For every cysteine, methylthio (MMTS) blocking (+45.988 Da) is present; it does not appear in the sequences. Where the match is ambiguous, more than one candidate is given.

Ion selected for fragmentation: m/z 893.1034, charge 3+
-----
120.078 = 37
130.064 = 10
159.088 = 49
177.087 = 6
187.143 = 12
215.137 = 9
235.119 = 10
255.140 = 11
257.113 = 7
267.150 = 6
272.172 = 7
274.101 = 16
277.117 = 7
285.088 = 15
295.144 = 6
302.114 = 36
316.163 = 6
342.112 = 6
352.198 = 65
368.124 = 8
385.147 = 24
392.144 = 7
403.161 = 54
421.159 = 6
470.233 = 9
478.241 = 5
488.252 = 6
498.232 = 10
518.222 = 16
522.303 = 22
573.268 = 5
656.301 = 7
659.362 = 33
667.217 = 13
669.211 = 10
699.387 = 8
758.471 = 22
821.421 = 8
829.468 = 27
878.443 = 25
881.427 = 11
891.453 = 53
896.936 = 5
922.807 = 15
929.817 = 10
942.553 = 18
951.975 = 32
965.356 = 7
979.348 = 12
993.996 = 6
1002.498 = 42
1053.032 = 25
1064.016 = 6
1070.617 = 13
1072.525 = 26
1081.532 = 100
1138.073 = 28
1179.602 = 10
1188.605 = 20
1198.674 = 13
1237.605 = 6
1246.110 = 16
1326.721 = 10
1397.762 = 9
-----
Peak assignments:
352.198  y3+
522.303  y5+
659.362  y6+
829.468  y8+
942.553  y9+
1070.617  y10+
1198.674  y11+
1326.721  y12+
1397.762  y13+
699.387  y13++
821.421  y15++
878.443  y16++
951.975  y17++
1002.498  y18++
1053.032  y19++
1081.532  y20++
1138.073  y21++
1188.605  y22++
1246.110  y23++
302.114  b2+
403.161  b3+
573.268  b5+
993.996  y18-NH3++
1072.525  y20-H2O++
1179.602  y22-H2O++
1237.605  y23-NH3++
385.147  b3-H2O+
498.232  b4-H2O+
656.301  b6-H2O+
235.119  int(PH)
Suggested sequence: WDTLGTTFNDEAQQQLAVHGLPHV (high, 99%)
Molecular formula: C119H177N33O38 | Theoretical neutral mass: 2676.2932 Da | Precursor error: -1.8 ppm | Bonds covered: 18 of 23 | Protein match: GLOBIN domain-containing protein (HPBE_LOCUS7986, A0A183FL83) | Position in protein: 125-148 | Organism: Heligmosomoides polygyrus | Measured neutral mass: 2676.288 Da | Cleavage: one end was not made by the enzyme | Stretches of unproven order: D10-E11, A17-V18, G20-L21, P22-V24

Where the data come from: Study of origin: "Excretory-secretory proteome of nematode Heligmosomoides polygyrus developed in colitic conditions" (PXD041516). Source organism: Heligmosomoides polygyrus bakeri. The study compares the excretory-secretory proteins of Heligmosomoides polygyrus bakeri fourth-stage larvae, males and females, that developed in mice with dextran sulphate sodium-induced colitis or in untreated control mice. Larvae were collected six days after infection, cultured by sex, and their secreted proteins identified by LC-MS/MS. Experimental condition: material: excretory-secretory products; time: L4 stage (6 days post infection). Digestion enzyme: trypsin. Measured on LTQ Orbitrap Elite.